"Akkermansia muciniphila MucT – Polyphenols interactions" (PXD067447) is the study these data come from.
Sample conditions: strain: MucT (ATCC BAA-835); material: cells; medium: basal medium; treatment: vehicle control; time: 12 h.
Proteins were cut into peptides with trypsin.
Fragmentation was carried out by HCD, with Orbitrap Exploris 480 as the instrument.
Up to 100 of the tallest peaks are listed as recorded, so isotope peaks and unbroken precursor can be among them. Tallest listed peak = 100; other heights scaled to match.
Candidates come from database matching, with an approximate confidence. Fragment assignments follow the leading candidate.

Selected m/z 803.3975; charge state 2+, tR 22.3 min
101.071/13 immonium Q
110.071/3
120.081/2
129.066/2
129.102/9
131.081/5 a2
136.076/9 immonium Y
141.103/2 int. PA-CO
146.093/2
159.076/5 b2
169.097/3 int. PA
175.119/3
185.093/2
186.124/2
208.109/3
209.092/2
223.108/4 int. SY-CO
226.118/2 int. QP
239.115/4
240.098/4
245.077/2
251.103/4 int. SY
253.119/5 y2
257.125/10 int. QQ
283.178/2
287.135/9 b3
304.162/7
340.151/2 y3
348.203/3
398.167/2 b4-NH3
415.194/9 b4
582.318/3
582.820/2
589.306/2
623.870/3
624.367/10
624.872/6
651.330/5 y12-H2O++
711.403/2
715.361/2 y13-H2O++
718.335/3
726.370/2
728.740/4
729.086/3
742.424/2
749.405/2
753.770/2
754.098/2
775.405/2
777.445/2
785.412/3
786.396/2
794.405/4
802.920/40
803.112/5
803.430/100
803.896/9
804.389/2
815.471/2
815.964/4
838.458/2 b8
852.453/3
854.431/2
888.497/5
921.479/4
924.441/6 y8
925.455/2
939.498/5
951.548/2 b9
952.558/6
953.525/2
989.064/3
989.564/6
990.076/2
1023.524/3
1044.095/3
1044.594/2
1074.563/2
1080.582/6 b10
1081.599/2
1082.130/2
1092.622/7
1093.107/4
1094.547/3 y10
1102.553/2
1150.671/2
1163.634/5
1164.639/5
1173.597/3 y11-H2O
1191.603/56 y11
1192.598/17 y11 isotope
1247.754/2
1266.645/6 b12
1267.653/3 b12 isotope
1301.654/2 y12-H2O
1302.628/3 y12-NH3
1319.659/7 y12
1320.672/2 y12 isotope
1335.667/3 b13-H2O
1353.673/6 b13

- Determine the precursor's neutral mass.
  1604.780 Da [(m/z − 1.00728) × 2].

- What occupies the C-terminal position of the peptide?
  Alanine, written A.

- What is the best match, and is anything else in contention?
  SAQQPAVRLEGESYA 99%

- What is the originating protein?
  Carboxynorspermidine/carboxyspermidine decarboxylase (Amuc_1657, B2UM32), residues 297 to 311.

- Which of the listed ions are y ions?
  y2, y3, y8, y10, y11 and y12.

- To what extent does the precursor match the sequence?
  theoretical_mz=803.3970; error=+0.6 ppm.